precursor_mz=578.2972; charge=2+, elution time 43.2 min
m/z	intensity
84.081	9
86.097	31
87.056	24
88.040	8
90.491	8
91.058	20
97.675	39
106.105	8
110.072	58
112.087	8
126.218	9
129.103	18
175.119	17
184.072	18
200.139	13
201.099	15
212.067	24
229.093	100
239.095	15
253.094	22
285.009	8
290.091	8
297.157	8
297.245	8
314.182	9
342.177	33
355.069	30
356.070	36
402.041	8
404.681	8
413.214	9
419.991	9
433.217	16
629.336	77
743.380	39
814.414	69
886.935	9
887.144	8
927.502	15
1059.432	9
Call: NNIANPVSNGR (confidence 99%)
Mods: none | Formula: C46H78N18O17 | Precursor error: +0.5 ppm | Matched intensity: 55% | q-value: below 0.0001 | Protein's organism: Leishmania tarentolae
Fragment matches: 229.093 b2 | 629.336 y6 | 814.414 y8 | 743.380 y7 | 342.177 b3 | 86.097 imm(L/I) | 87.056 a1 | 212.067 b2-NH3 | 175.119 y1 | 433.217 y4 | 201.099 a2 | 927.502 y9 | 314.182 a3 | 413.214 b4 | 112.087 imm(R-NH3)

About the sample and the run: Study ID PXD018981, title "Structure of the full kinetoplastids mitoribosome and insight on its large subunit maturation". The study's record names Leishmania tarentolae and Trypanosoma cruzi cruzi. The proteins underwent trypsin digestion. These are HCD spectra acquired on Q Exactive.